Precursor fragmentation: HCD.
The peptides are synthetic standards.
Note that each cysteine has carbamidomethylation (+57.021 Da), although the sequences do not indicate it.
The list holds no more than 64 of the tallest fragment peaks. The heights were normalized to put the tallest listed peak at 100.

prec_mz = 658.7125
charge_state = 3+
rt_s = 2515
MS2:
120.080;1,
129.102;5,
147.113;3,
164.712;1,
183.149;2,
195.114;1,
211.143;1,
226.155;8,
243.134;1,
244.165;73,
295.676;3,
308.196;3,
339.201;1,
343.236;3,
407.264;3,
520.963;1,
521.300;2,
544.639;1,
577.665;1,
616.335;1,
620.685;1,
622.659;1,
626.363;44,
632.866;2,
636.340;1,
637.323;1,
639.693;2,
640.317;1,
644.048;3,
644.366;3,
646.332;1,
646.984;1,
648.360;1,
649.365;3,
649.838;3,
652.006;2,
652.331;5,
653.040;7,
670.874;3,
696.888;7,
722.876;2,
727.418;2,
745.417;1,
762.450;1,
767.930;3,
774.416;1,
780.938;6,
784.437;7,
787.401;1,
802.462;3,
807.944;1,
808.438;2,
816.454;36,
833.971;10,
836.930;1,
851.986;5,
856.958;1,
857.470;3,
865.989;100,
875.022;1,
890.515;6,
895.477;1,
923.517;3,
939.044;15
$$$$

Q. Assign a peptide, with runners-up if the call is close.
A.
1) PPIVNLQAFQRQPAAVPK (prob. 99%)

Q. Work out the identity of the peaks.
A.
ion	m/z
F immonium	120.080
y1-H2O	129.102
y1	147.113
PI-CO internal	183.149
b2	195.114
PI internal	211.143
y2-H2O	226.155
y2	244.165
b3	308.196
PAAV internal	339.201
y3	343.236
b4	407.264
y17³⁺	626.363
b11²⁺	632.866
precursor-NH3³⁺	653.040
y12²⁺	670.874
b12²⁺	696.888
y13²⁺	727.418
b13²⁺	745.417
b7	762.450
b14²⁺	780.938
y14²⁺	784.437
b15-NH3²⁺	807.944
b15-NH3²⁺ 13C	808.438
b15²⁺	816.454
y15²⁺	833.971
b16-NH3²⁺	857.470
b16²⁺	865.989
y16²⁺	890.515
y17²⁺	939.044